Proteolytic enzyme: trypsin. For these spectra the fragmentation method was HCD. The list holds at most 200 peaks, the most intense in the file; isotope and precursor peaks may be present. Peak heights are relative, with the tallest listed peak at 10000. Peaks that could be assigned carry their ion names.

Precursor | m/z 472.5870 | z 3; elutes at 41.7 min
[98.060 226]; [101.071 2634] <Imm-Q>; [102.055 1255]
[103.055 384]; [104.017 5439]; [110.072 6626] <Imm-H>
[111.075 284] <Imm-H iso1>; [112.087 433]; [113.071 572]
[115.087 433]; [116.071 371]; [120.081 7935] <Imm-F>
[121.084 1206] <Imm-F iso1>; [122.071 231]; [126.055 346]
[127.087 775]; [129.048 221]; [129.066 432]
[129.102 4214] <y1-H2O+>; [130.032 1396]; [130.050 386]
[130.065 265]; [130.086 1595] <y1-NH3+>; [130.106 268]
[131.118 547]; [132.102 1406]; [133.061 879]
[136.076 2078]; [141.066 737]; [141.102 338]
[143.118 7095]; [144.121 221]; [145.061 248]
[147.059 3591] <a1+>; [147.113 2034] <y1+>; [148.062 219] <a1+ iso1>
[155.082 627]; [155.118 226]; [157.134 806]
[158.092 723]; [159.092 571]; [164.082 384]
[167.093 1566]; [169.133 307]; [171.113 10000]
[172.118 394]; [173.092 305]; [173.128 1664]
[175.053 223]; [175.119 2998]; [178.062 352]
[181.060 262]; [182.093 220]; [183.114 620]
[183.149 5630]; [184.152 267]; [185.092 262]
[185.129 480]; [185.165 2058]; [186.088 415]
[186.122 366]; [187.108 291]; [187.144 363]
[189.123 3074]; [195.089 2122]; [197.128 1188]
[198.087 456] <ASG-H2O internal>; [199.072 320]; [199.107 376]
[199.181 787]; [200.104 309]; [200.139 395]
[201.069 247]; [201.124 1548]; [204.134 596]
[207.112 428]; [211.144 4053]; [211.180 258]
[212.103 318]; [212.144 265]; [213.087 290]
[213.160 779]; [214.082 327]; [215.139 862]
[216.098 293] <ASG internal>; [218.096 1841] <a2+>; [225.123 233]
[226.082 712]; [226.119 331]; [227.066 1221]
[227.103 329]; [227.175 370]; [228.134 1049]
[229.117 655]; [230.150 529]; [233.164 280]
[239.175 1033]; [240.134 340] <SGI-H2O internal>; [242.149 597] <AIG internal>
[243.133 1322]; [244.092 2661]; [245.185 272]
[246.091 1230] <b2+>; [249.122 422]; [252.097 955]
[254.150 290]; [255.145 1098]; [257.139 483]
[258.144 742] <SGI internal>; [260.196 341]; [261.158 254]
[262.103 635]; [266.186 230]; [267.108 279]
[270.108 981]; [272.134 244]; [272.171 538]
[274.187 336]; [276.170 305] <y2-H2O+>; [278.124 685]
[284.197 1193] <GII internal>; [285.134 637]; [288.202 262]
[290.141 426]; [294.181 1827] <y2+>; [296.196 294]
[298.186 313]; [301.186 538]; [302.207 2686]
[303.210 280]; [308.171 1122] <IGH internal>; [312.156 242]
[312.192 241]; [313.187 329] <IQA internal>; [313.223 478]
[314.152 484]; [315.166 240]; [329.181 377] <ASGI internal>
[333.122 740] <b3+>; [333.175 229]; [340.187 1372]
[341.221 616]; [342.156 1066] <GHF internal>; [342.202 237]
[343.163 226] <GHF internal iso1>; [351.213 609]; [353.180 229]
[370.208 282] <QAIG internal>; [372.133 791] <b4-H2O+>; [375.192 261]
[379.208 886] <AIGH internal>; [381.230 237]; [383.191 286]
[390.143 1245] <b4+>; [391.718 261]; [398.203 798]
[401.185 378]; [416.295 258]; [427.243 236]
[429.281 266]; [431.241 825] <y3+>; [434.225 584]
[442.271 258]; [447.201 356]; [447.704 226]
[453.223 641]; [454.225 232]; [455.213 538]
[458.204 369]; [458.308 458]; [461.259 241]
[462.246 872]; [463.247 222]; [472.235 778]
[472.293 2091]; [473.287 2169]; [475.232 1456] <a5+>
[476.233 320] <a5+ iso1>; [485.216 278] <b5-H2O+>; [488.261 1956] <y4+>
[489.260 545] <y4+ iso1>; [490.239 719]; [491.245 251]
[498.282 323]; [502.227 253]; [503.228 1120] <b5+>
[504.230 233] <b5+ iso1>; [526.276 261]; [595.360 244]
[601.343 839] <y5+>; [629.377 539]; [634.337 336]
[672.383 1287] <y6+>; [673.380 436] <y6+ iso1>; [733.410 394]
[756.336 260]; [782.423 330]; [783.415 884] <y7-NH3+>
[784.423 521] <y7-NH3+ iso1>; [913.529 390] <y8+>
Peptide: C(+71.04)ASGIIQAIGHFK (confidence 0.75)
Precursor neutral mass: 1414.739 Da